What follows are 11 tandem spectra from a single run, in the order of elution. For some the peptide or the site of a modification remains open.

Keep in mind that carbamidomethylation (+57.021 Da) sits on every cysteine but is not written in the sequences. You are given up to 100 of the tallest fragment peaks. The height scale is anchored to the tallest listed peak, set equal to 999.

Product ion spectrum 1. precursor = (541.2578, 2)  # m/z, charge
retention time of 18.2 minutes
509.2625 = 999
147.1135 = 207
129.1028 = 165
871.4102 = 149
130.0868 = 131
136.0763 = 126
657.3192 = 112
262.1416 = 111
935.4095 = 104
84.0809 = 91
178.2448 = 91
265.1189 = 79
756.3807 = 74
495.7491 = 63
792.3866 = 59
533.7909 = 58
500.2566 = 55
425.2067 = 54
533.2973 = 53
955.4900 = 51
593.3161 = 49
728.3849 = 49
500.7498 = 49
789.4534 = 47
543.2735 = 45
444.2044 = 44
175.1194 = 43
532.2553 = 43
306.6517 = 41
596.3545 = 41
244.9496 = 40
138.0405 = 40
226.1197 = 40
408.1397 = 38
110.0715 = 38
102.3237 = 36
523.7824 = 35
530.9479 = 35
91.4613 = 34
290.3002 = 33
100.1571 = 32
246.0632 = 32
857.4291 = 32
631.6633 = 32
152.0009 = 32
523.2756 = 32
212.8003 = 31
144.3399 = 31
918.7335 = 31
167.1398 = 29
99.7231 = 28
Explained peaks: Imm-K-NH3 84.0809, y1-H2O 129.1028, y1-NH3 130.0868, Imm-Y 136.0763, y1 147.1135, y2 262.1416, y3 425.2067, b4 444.2044, precursor-CH4SO++ 509.2625, precursor-H2O++ 532.2553, b5 543.2735, b6-CH4SO 593.3161, b6 657.3192, b7-CH4SO 756.3807, b8-CH4SO 871.4102, b8 935.4095
What it could be: {"[Delta:H(2)C(2)]-RGGM[Oxidation]VNYDK": "80%"}

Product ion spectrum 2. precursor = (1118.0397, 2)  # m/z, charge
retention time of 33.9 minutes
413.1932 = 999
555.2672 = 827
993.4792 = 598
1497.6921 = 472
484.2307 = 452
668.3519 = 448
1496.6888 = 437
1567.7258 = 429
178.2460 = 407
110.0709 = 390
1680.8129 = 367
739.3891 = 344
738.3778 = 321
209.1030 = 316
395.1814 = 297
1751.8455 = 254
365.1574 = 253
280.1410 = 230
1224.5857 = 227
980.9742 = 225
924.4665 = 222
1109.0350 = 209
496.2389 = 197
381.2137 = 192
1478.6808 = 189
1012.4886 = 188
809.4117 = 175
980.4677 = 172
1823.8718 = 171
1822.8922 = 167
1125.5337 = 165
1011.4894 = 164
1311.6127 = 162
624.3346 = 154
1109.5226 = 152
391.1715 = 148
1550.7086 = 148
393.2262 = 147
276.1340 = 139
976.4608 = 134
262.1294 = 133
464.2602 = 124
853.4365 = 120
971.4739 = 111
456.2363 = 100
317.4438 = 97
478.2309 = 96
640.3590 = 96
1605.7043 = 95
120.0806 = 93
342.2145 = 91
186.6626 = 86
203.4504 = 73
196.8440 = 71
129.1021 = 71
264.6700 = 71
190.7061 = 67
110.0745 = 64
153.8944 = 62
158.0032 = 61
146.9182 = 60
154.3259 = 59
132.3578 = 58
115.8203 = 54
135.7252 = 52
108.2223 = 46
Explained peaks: Imm-H 110.0709, Imm-F 120.0806, y1-H2O 129.1021, int HA 209.1030, b2 276.1340, int HAA 280.1410, y3 381.2137, int HAAL 393.2262, b3-H2O 395.1814, b3 413.1932, a4 456.2363, y4-H2O 478.2309, b4 484.2307, y4 496.2389, b5 555.2672, y5 624.3346, a6 640.3590, b6 668.3519, y6 738.3778, b7 739.3891, y7 809.4117, b9 853.4365, b10 924.4665, y18-H2O++ 971.4739, y18++ 980.4677, y18++ iso1 980.9742, y8-H2O 993.4792, y8 1011.4894, y8 iso1 1012.4886, precursor-H2O++ 1109.0350, precursor-NH3++ 1109.5226, y9 1125.5337, b12 1224.5857, y10 1311.6127, y13-H2O 1478.6808, y13 1496.6888, b14 1497.6921, y14-NH3 1550.7086, y14 1567.7258, y15 1680.8129, y16 1751.8455, y17 1822.8922
What it could be: {"FQHAALAGGAWNW[Oxidation]ANKDFSK": "90%"}

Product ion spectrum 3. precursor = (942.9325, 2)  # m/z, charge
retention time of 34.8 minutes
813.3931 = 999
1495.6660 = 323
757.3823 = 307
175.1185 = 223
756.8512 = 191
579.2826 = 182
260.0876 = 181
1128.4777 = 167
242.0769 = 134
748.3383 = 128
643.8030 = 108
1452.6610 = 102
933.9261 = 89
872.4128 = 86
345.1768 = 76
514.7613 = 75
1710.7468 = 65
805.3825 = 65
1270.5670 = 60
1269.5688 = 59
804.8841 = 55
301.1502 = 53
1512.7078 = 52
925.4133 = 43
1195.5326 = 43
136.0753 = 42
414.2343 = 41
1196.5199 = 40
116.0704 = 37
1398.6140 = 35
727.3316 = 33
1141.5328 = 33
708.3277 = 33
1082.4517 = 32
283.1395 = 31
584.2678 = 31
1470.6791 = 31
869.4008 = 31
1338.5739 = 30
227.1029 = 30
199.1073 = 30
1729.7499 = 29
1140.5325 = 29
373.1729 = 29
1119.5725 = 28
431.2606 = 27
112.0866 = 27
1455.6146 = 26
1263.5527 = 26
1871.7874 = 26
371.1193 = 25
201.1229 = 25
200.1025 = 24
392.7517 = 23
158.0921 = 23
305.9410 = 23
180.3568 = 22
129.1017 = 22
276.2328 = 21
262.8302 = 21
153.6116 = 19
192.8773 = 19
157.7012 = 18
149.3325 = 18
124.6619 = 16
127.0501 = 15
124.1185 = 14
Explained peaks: Imm-R-NH3 112.0866, b2-H2O 127.0501, Imm-Y 136.0753, y1-NH3 158.0921, y1 175.1185, int PE-CO 199.1073, int PE 227.1029, b3-H2O 242.0769, b3 260.0876, y2-NH3 301.1502, a4 345.1768, b4 373.1729, y3-NH3 414.2343, y3 431.2606, y7++ 514.7613, y8++ 579.2826, y9++ 643.8030, y10++ 708.3277, y11-NH3++ 748.3383, y11++ 756.8512, y5 757.3823, y12-NH3++ 804.8841, y12-NH3++ iso1 805.3825, y12++ 813.3931, y6 872.4128, precursor-H2O++ 933.9261, b10 1128.4777, y8-NH3 1140.5325, y8-NH3 iso1 1141.5328, y9-NH3 1269.5688, y9-NH3 iso1 1270.5670, y10-NH3 1398.6140, y11-NH3 1495.6660, y11 1512.7078, b14 1710.7468
What it could be: {"GSDIPEEERDYYLE[Methyl]R": "90%"}

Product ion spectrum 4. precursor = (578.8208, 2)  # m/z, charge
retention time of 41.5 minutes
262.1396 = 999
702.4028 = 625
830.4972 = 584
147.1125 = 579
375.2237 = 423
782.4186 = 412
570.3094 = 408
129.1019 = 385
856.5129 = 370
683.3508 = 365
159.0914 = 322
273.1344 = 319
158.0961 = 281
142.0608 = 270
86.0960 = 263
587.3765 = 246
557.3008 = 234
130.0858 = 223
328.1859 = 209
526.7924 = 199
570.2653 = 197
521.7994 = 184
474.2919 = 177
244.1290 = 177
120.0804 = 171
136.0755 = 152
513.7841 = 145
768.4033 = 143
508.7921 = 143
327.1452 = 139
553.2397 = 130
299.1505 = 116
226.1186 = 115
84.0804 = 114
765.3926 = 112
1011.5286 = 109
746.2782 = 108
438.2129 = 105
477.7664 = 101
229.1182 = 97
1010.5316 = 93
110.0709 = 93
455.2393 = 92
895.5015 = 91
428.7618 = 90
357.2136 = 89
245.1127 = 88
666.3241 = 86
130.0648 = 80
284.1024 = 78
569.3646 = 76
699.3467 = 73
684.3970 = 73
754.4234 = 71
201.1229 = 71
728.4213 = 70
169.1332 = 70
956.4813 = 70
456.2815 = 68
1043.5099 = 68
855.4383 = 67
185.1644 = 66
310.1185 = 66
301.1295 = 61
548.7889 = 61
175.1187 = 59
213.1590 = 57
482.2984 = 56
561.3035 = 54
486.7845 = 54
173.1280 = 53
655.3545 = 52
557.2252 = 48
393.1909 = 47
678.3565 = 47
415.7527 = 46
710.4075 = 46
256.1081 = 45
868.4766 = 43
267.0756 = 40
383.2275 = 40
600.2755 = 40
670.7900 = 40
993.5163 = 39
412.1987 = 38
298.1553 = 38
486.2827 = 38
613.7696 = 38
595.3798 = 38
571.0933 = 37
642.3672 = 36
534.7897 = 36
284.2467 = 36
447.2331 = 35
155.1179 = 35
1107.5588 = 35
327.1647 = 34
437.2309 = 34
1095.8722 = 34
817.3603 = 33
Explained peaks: Imm-K-NH3 84.0804, Imm-L/I 86.0960, y1-H2O 129.1019, y1-NH3 130.0858, y1 147.1125, Imm-W 159.0914, int LV-CO 185.1644, int DL-CO 201.1229, int LV 213.1590, int DL 229.1182, y2-H2O 244.1290, y2-NH3 245.1127, y2 262.1396, a2 299.1505, b2-NH3 310.1185, b2 327.1452, int DLV 328.1859, y3-H2O 357.2136, y3 375.2237, y7++ 415.7527, b3-H2O 437.2309, b3-NH3 438.2129, b3 455.2393, y4-H2O 456.2815, y4 474.2919, y8++ 508.7921, b4-NH3 553.2397, y5-H2O 569.3646, b4 570.2653, precursor-NH3++ 570.3094, y5 587.3765, a5 655.3545, b5-NH3 666.3241, b5 683.3508, y6-H2O 684.3970, y6 702.4028, a6 754.4234, b6-NH3 765.3926, b6 782.4186, y7 830.4972, b7 895.5015, b8 1010.5316, b8 iso1 1011.5286
What it could be: {"[Delta:H(2)C(2)]-NWKDLVIDK": "85%"}

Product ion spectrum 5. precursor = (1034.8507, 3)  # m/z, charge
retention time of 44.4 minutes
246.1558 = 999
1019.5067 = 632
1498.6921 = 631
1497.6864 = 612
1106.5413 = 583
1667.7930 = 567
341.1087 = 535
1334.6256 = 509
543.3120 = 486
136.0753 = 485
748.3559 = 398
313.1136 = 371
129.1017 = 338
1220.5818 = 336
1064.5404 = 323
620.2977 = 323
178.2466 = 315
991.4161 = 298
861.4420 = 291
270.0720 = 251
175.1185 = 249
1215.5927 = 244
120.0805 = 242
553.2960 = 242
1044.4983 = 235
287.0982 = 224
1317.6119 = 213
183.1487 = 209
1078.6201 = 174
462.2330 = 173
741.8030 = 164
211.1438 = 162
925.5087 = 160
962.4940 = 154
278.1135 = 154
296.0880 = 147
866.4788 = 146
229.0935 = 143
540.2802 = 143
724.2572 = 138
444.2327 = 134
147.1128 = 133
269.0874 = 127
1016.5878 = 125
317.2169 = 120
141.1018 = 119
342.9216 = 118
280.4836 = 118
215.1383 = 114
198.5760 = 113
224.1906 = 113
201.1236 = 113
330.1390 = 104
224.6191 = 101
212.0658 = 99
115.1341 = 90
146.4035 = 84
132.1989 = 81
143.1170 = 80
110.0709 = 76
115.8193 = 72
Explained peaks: Imm-Y 136.0753, y1 175.1185, int PL-CO 183.1487, int PL 211.1438, b2-H2O 212.0658, int TL 215.1383, int NN 229.0935, y2 246.1558, b3-H2O 269.0874, b3-NH3 270.0720, int YN 278.1135, b3 287.0982, b4-NH3 341.1087, y4 462.2330, int PLLND 553.2960, y6 620.2977, y7 748.3559, y8 861.4420, y9 962.4940, y10 1019.5067, y11 1106.5413, y12 1220.5818, y13 1334.6256, y14 1497.6864, y14 iso1 1498.6921, y16 1667.7930
What it could be: {"NN[Deamidated]GAPLLNDKGQLVGIYNNSGTLQSATDAR": "85%"}

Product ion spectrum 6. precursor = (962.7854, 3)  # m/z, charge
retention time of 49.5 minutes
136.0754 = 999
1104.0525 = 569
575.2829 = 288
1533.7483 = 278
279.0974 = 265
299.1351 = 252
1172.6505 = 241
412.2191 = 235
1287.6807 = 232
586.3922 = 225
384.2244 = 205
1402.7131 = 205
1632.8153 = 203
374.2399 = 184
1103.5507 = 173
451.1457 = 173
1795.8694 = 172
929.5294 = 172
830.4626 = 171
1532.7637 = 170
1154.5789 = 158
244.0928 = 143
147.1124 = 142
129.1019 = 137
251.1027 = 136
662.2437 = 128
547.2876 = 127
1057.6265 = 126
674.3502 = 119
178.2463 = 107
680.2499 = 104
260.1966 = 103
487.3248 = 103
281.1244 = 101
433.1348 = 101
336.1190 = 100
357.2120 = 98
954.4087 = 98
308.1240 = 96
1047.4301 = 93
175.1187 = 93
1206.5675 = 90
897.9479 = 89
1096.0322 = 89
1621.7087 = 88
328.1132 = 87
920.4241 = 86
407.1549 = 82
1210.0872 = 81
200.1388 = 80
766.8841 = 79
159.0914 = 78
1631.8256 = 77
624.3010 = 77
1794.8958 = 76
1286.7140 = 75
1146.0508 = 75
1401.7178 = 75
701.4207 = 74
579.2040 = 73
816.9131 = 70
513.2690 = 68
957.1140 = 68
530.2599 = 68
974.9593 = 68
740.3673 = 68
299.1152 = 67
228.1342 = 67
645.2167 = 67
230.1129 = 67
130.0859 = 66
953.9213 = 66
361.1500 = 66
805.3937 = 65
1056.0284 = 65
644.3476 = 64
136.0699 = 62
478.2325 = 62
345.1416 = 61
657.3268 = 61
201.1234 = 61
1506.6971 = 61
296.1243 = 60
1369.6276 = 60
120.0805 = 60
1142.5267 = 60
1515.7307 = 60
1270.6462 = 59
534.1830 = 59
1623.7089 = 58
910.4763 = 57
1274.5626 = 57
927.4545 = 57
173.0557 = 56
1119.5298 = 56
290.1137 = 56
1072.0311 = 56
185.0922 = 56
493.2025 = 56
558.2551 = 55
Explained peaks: y1-H2O 129.1019, y1-NH3 130.0859, Imm-Y 136.0754, y1 147.1124, b2 173.0557, int PS 185.0922, int NL-CO 200.1388, int NL 228.1342, int QT 230.1129, int DQ 244.0928, int DY-CO 251.1027, y2 260.1966, int DY 279.0974, int PSN-H2O 281.1244, int PSN 299.1351, a3 308.1240, b3 336.1190, int DQT 345.1416, y3-NH3 357.2120, y3 374.2399, int YDQ 407.1549, int PSNL 412.2191, b4-H2O 433.1348, b4 451.1457, int SNLY 478.2325, y4 487.3248, int PSNLY 575.2829, b5 579.2040, y5 586.3922, y11++ 644.3476, b6-H2O 662.2437, int PSNLYV 674.3502, b6 680.2499, y6 701.4207, y14++ 816.9131, y7 830.4626, y8 929.5294, precursor-NH3+++ 957.1140, y9 1057.6265, y19++ 1104.0525, y20-NH3++ 1146.0508, y20++ 1154.5789, y10 1172.6505, y21-NH3++ 1210.0872, y11-NH3 1270.6462, y11 1287.6807, y12 1402.7131, y13-H2O 1515.7307, y13 1533.7483, y14 1632.8153, y15 1795.8694
What it could be: {"GDYDQTPSNLYVMDN[Deamidated]DKVEDVLNIK": "90%", "GDYDQTPSN[Deamidated]LYVMDNDKVEDVLNIK": "5%"}

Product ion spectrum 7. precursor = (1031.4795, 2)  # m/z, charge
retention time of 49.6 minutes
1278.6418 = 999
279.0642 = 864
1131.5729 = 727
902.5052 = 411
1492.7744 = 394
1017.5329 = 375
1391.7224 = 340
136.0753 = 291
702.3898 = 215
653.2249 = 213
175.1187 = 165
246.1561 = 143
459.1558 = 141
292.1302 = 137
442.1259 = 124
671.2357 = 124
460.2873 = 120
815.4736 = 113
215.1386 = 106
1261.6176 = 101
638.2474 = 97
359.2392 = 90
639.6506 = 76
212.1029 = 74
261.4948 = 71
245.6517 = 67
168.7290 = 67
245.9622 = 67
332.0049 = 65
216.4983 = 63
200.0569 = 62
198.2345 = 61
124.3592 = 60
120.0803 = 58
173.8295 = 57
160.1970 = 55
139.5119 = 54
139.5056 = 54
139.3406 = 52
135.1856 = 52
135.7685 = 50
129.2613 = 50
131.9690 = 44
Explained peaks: Imm-F 120.0803, Imm-Y 136.0753, y1 175.1187, int TL 215.1386, y2 246.1561, b2 279.0642, int YQ 292.1302, y3 359.2392, b3 442.1259, y4 460.2873, b5-H2O 653.2249, b5 671.2357, y6 702.3898, y7 815.4736, y8 902.5052, y9 1017.5329, y10 1131.5729, y11-NH3 1261.6176, y11 1278.6418, y12 1391.7224, y13 1492.7744
What it could be: {"M[Dioxidation]DYQTLFNDSINQTLAR": "85%"}

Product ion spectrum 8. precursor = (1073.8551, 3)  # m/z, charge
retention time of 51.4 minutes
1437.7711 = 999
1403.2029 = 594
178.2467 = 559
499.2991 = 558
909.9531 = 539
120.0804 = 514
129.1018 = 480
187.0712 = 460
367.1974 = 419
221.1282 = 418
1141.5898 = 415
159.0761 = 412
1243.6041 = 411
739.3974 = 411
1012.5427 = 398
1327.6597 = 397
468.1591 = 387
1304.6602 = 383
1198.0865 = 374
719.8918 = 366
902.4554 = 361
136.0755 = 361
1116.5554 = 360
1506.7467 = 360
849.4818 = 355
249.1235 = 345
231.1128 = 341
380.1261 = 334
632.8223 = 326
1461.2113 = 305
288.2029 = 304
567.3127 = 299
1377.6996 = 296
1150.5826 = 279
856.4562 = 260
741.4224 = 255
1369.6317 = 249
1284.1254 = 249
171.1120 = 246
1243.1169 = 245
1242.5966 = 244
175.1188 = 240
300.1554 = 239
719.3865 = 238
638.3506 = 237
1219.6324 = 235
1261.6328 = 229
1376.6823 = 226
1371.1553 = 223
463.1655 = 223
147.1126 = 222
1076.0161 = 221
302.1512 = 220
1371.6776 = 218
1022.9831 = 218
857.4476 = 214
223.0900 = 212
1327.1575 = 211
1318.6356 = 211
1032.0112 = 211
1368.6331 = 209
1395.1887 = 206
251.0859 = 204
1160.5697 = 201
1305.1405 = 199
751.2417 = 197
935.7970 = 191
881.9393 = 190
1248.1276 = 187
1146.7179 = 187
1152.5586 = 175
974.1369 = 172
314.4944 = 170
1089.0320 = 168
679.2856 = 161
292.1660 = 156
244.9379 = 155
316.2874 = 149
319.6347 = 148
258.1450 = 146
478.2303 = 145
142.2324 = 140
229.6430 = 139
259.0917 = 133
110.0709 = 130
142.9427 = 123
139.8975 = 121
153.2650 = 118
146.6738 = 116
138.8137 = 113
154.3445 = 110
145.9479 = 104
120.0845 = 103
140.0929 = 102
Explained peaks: Imm-F 120.0804, y1-H2O 129.1018, Imm-Y 136.0755, y1 147.1126, a2 221.1282, b2-H2O 231.1128, b2 249.1235, int TVG 258.1450, a3 292.1660, int EGI 300.1554, b3-H2O 302.1512, y3 367.1974, y5 567.3127, y6 638.3506, y7 739.3974, y8 902.4554, y19++ 1032.0112, y11 1219.6324, y24-NH3++ 1305.1405, b26-NH3++ 1368.6331, y13 1377.6996, y14 1506.7467
What it could be: {"FTADASASIYEKEEGIEGTFGLYTATVGYK selected as M+1": "90%"}

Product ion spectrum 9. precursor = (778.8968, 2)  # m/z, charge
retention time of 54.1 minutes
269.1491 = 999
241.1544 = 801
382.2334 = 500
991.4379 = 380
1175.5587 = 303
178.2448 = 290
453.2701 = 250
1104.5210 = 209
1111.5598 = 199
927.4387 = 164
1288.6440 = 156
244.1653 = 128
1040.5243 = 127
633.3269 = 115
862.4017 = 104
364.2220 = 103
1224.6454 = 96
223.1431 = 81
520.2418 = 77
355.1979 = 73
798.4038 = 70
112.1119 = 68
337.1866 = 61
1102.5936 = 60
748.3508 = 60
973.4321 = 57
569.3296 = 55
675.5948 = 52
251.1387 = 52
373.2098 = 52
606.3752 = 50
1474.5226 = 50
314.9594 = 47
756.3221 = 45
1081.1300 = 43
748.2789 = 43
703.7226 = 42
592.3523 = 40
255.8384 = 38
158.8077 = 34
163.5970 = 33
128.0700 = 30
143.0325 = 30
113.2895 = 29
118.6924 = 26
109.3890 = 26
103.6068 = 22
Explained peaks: a1 128.0700, a2 241.1544, y2 244.1653, b2-H2O 251.1387, b2 269.1491, y3-H2O 355.1979, b3-H2O 364.2220, y3 373.2098, b3 382.2334, b4 453.2701, y4 520.2418, y5-CH4SO 569.3296, y5 633.3269, y6 748.3508, y7-CH4SO 798.4038, y7 862.4017, y8-CH4SO 927.4387, y8-H2O 973.4321, y8 991.4379, y9-CH4SO 1040.5243, y9 1104.5210, y10-CH4SO 1111.5598, y10 1175.5587, y11-CH4SO 1224.6454, y11 1288.6440
What it could be: {"[Delta:H(2)C(2)]-ELLAIENDLM[Oxidation]EPK": "90%"}

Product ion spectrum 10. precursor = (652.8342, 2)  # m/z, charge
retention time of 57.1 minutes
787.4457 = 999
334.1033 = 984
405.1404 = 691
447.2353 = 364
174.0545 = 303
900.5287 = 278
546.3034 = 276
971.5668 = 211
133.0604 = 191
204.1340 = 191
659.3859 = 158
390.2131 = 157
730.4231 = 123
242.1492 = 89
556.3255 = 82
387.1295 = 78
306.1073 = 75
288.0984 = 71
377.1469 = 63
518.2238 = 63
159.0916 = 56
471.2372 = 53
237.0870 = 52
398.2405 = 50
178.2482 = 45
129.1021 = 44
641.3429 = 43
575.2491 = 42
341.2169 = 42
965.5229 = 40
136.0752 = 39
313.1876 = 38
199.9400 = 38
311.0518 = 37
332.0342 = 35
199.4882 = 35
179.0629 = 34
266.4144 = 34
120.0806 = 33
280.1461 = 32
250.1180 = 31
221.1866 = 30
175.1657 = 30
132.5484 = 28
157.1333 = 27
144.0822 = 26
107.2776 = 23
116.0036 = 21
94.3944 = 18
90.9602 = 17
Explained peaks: y1-H2O 129.1021, Imm-W 159.0916, y2 204.1340, int AIG 242.1492, a2 306.1073, int AIGA 313.1876, b2 334.1033, int GAIV 341.2169, a3 377.1469, b3-H2O 387.1295, y3 390.2131, b3 405.1404, y4 447.2353, b4 518.2238, y5 546.3034, b5 575.2491, y6 659.3859, y7 730.4231, y8 787.4457, y9 900.5287, y10 971.5668
What it could be: {"DW[Dioxidation]AIGAIVGWGK": "90%"}

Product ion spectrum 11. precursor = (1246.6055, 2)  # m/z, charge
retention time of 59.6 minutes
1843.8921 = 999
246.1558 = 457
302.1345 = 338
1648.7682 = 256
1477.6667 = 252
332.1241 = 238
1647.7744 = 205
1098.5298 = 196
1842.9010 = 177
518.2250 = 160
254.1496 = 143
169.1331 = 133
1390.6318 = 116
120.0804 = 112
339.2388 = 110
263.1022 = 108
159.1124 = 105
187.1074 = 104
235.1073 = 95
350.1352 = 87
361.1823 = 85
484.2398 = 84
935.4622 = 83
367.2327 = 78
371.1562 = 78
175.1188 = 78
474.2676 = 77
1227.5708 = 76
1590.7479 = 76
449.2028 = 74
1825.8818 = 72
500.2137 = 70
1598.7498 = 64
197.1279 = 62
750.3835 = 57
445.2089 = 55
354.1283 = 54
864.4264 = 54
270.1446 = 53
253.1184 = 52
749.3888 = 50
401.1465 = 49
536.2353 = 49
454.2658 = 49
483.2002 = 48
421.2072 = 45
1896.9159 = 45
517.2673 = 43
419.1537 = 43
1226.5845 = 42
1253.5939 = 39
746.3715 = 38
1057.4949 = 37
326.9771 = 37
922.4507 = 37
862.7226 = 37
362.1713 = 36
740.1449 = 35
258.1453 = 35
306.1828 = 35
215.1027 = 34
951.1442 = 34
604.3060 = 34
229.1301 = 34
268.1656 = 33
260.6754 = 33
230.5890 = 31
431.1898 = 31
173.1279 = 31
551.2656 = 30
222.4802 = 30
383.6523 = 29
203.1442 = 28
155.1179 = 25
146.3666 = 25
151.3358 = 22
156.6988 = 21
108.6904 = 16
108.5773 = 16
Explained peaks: Imm-F 120.0804, a2 159.1124, int PV-CO 169.1331, y1 175.1188, b2 187.1074, int PV 197.1279, int VD 215.1027, y2-NH3 229.1301, int FS 235.1073, y2 246.1558, int PVG 254.1496, int GLS 258.1453, int DF 263.1022, b3 302.1345, int DFS-H2O 332.1241, int DFS 350.1352, y3 361.1823, int VDF 362.1713, int IPVG 367.2327, a4 421.2072, b4-H2O 431.1898, b4 449.2028, int PVGLS 454.2658, y4 474.2676, b5-H2O 518.2250, b5 536.2353, b7 746.3715, y6 749.3888, y7 864.4264, y16++ 922.4507, y8 935.4622, y9 1098.5298, y10 1227.5708, y11 1390.6318, y12 1477.6667, y13 1590.7479, y14 1647.7744, y14 iso1 1648.7682, y16-H2O 1825.8818, y16 1843.8921
What it could be: {"SVDFSIPVGLSYEYAN[Deamidated]FQLDAR": "55%", "SVDFSIPVGLSYEYANFQ[Deamidated]LDAR": "45%"}

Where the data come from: organism=Prevotella intermedia ATCC 25611 = DSM 20706. Cells lysed and fractionated; SDS-PAGE into 12 gel segments, in-gel trypsin digestion; Dionex UHPLC with Orbitrap Fusion Lumos, FAIMS, HCD/CID/ETD/EThcD. The sample: strain: ATCC 25611. Proteins were subjected to digestion with trypsin. MS used: Orbitrap Fusion Lumos.